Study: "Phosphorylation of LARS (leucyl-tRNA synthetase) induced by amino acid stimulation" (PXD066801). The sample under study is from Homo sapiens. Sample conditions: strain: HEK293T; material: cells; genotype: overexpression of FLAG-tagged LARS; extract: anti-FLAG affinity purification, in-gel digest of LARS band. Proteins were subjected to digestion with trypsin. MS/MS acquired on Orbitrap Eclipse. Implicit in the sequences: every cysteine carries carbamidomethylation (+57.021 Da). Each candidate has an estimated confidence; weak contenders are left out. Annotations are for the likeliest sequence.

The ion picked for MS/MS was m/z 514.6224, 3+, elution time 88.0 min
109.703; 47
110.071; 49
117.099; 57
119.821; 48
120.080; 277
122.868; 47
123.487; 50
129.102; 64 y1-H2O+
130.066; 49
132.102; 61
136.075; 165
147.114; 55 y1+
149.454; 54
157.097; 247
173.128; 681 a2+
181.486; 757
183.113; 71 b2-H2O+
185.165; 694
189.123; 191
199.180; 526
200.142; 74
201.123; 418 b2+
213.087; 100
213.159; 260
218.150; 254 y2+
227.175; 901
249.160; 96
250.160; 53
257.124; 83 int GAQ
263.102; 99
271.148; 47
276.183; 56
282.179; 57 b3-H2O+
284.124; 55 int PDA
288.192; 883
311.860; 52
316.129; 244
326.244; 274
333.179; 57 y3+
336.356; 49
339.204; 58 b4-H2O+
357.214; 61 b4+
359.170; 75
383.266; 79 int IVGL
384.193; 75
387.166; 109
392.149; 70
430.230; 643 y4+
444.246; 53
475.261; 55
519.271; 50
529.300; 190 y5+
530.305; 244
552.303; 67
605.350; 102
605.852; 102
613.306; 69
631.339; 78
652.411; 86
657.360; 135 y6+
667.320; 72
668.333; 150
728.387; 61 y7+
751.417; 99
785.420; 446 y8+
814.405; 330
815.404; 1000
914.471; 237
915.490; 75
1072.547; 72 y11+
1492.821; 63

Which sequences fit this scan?
SIVGLSSLGAQVPDAK
Certainty: 99%

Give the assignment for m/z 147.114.
m/z 147.114 is labelled y1+, which refers to the last residue (K), charge 1+.

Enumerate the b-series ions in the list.
b2 and b4.